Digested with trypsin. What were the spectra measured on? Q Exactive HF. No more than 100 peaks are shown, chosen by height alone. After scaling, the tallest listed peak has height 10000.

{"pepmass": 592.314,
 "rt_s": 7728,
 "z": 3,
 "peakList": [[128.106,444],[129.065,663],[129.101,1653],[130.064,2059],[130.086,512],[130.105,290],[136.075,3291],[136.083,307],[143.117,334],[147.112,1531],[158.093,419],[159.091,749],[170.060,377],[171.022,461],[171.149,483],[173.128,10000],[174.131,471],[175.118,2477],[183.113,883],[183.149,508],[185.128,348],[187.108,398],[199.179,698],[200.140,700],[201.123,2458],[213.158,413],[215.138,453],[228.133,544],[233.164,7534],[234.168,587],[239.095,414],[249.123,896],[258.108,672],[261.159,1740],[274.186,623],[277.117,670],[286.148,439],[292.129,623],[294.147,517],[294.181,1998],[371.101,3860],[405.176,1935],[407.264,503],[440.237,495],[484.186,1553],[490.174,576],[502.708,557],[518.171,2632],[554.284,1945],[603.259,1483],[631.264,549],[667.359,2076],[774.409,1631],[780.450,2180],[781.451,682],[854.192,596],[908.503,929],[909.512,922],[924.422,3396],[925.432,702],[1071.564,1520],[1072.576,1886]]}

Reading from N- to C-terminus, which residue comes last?
That is arginine (R).

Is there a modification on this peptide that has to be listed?
Negative.

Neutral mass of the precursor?
1773.920 Da, i.e. (m/z − 1.00728) × 3.

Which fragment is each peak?
136.08 immonium Y; 158.09 y1-NH3; 173.13 a2; 174.13 a2 M+1; 175.12 y1; 183.11 b2-H2O; 201.12 b2; 286.15 y2-NH3; 405.18 FEQ internal; 440.24 y3; 554.28 y4; 667.36 y5; 780.45 y6; 781.45 y6 M+1; 908.50 y7; 909.51 y7 M+1; 1071.56 y8; 1072.58 y8 M+1

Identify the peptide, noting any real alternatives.
SIFEQVYQILNHQR (firm, 99%)

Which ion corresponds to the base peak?
The identity of the m/z 173.128 peak is a2: the first 2 residues (SI), charge 1+, minus CO.

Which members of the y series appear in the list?
y1, y3, y4, y5, y6, y7 and y8.

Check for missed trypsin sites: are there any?
None were missed.